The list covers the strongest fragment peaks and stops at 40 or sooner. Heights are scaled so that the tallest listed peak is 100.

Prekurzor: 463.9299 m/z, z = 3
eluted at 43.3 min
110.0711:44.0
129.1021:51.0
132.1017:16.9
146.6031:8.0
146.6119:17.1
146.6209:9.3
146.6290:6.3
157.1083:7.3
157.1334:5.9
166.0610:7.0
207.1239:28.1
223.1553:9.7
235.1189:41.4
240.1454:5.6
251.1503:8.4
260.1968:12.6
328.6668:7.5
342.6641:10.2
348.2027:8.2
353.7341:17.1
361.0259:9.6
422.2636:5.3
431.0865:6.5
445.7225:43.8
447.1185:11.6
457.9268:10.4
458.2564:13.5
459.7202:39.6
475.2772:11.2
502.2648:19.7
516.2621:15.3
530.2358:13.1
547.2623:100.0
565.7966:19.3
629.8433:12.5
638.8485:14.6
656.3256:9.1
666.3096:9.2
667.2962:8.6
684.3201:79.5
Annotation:
y(1) 132.1017
y(2) 260.1968
y(6)^2 353.7341
y(7)^2 422.2636
b(4) 547.2623
b(5) 684.3201
b(5)^2 342.6641
b(7)^2 459.7202
b(8)^2 516.2621
b(9)^2 565.7966
b(10)^2 629.8433
b(4)-NH3 530.2358
b(5)-H2O 666.3096
b(5)-NH3 667.2962
a(5) 656.3256
precursor-H2O^3 457.9268
precursor-NH3^3 458.2564
int HP-CO 207.1239
int HI-CO 223.1553
int HP 235.1189
int HI 251.1503
int PHI 348.2027
imm. H 110.0711
Possible peptides:
  RQFDHPHIVKL	99%
Mods: none | Calculated mass: 1388.7677 Da | Intensity explained: 69% | Cleavages seen: 6 of 10 | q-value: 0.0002 | Protein: Focal adhesion kinase 1 (PTK2, Q05397) | Residues the ladder does not order: R1-D4, P6-H7

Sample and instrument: This sample is of Homo sapiens origin. Experimental condition: run type: fraction series; strain: SK-N-MC expressing HLA-A*02:01; material: cells; health: Ewing sarcoma; treatment: interferon gamma; dose: 100 IU/mL; time: 24 h; extract: HLA class I peptides (bb7.2 immunoprecipitation); fraction: 9. Peptides analyzed as is, no protease digest. The instrument was Orbitrap Fusion, and the fragmentation method was HCD.